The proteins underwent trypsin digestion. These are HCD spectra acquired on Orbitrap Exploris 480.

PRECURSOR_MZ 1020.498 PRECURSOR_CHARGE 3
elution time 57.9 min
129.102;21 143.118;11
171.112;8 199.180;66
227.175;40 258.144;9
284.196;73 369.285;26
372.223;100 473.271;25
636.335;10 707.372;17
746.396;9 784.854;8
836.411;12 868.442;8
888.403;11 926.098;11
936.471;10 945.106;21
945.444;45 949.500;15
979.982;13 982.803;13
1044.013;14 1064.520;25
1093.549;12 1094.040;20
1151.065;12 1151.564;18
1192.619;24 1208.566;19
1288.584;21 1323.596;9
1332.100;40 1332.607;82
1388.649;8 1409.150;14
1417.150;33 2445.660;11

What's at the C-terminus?
Lysine, symbol K.

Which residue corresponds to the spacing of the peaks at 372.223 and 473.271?
The match is threonine (T): gap 101.048, residue mass 101.048.

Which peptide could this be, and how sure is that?
LLGLSC[Carbamidomethyl]DDVQSHNEWIKDIEAYTPGAK [0.99]

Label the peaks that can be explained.
129.102 y(1)-H2O | 143.118 int LG-CO | 171.112 int LG | 199.180 a(2) | 227.175 b(2) | 258.144 y(3)-NH3 | 284.196 b(3) | 372.223 y(4) | 473.271 y(5) | 636.335 y(6) | 707.372 y(7) | 746.396 y(13) 2+ | 784.854 b(14) 2+ | 836.411 y(8) | 926.098 y(24) 3+ | 936.471 y(16) 2+ | 945.106 y(25) 3+ | 945.444 y(25) 3+ isotope | 949.500 y(9) | 979.982 y(17) 2+ | 982.803 y(26) 3+ | 1044.013 y(18) 2+ | 1064.520 y(10) | 1093.549 y(19) 2+ | 1151.065 y(20) 2+ | 1151.564 y(20) 2+ isotope | 1192.619 y(11) | 1208.566 y(21) 2+ | 1288.584 y(22) 2+ | 1323.596 y(23)-NH3 2+ | 1332.100 y(23) 2+ | 1332.607 y(23) 2+ isotope | 1388.649 y(24) 2+ | 1417.150 y(25) 2+